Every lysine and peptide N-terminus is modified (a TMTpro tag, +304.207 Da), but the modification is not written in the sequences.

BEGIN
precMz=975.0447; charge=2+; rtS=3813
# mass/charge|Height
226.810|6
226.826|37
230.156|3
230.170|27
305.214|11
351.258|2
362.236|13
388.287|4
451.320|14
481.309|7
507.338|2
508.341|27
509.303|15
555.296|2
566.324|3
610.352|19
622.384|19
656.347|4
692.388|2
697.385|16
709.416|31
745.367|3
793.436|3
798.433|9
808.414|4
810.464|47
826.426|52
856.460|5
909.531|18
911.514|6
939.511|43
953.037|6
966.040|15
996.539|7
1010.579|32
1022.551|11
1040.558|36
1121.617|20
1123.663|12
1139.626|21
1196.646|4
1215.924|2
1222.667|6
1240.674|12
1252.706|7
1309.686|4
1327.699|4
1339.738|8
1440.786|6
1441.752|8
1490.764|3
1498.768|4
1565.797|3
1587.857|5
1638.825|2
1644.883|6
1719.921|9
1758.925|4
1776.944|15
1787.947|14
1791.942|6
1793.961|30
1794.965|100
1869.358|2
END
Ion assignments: y1 +K (451.320), y2 +G (508.341), y3 +N (622.384), y4 +S (709.416), y5 +T (810.464), y6 +V (909.531), y7 +T (1010.579), y8 +I (1123.663), y9 +E (1252.706), y10 +S (1339.738), y11 +T (1440.786), y12 +F (1587.857), b1 +G (362.236), b2 +F (509.303), b3 +T (610.352), b4 +S (697.385), b5 +E (826.426), b6 +I (939.511), b7 +T (1040.558), b8 +V (1139.626), b9 +T (1240.674), b10 +S (1327.699), b11 +N (1441.752), b12 +G (1498.768), y4-NH3 (692.388), y5-NH3 (793.436), b5-H2O (808.414), b7-H2O (1022.551), b8-H2O (1121.617), b9-H2O (1222.667), b10-H2O (1309.686), a2 (481.309), a5 (798.433), a6 (911.514), p-H2O(2+) (966.040), cleaved tag (305.214)
Sequence: GFTSEITVTSNGK - 0.99
Elemental formula: C73[13C]14H143N17[15N]4O28; Theoretical neutral mass: 1948.0763 Da; Precursor error: -0.7 ppm; Explained intensity: 65%; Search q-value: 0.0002; Measured neutral mass: 1948.075 Da; Residues the ladder does not order: none

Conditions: Digest: trypsin. MS instrument: Orbitrap Fusion Lumos.